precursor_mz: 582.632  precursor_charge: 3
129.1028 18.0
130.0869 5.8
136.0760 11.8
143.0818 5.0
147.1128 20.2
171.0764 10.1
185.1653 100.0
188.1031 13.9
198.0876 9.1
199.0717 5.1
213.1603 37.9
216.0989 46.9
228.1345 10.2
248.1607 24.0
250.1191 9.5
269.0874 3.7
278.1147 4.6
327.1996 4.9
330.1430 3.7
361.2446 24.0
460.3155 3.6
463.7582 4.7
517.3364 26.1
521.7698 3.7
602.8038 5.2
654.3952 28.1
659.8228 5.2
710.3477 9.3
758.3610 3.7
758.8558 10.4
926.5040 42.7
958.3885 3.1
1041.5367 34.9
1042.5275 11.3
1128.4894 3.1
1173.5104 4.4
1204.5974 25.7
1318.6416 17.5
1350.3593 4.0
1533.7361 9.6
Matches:
- VLNTNYDGSQHGVLTK - 0.99
Calculated monoisotopic mass: 1744.8744 Da; Intensity explained: 91%; Source protein: Catalase-peroxidase (katG, A0A2J8CR15); Measured neutral mass: 1744.874 Da; Order not fixed by the main ion series: V1-L2, G8-Q10
Fragment matches: 129.1028: y1-18 | 130.0869: y1-17 | 136.0760: imm(Y) | 147.1128: y1 | 185.1653: a2 | 188.1031: int NT-28 | 198.0876: int NT-18 | 213.1603: b2 | 216.0989: int NT | 228.1345: int LN | 248.1607: y2 | 250.1191: int NY-28 | 278.1147: int NY | 327.1996: b3 | 330.1430: int NTN | 361.2446: y3 | 460.3155: y4 | 463.7582: y9^2 | 517.3364: y5 | 602.8038: y11^2 | 654.3952: y6 | 659.8228: y12^2 | 710.3477: y13^2 | 758.3610: y14-18^2 | 758.8558: y14-17^2 | 926.5040: y9 | 1041.5367: y10 | 1204.5974: y11 | 1318.6416: y12 | 1533.7361: y14

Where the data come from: Biological source: Verticillium dahliae JR2. Sample conditions: strain: JR2; material: mycelium; medium: potato dextrose medium; time: 72 h growth; extract: GFP-Trap affinity pull-down. Enzymatic digestion was performed using trypsin. Source instrument: Q Exactive HF. Fragments with a clear isotope pattern were recalculated as singly charged ions.